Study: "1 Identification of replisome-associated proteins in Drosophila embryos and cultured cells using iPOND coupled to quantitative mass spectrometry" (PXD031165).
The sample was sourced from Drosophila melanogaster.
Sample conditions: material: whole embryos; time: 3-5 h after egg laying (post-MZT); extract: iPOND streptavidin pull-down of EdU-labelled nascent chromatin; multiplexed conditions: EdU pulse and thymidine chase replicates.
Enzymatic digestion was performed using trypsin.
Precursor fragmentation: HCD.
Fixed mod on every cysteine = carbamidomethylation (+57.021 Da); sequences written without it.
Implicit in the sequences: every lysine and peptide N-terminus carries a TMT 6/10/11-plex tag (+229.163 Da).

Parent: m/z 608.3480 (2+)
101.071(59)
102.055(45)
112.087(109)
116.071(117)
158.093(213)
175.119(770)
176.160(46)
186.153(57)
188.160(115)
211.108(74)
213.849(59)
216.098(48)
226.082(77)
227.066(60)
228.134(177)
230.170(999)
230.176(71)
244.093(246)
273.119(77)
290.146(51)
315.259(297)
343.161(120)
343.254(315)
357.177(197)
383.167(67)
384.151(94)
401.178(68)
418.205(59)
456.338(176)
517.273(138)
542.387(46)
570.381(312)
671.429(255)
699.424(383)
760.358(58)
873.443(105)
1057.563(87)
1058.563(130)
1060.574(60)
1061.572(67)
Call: ILNEVQDR 99%
Mods: only the fixed ones | Monoisotopic mass: 1214.6822 Da | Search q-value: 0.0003 | Species: Drosophila melanogaster | Measured neutral mass: 1214.681 Da | Order not shown by the fragments: none
Fragment ions: y1 at 175.119; y2 at 290.146; y3 at 418.205; y4 at 517.273; y6 at 760.358; y7 at 873.443; b1 at 343.254; b2 at 456.338; b3 at 570.381; b4 at 699.424; y1-17 at 158.093; y2-17 at 273.119; y3-17 at 401.178; a1 at 315.259; a3 at 542.387; a4 at 671.429; internal NE-28 at 216.098; internal NE-18 at 226.082; internal LN at 228.134; internal NE at 244.093; internal NEV at 343.161; internal LNE at 357.177; imm(Q) at 101.071; imm(E) at 102.055; imm(R-17) at 112.087; intact tag at 230.170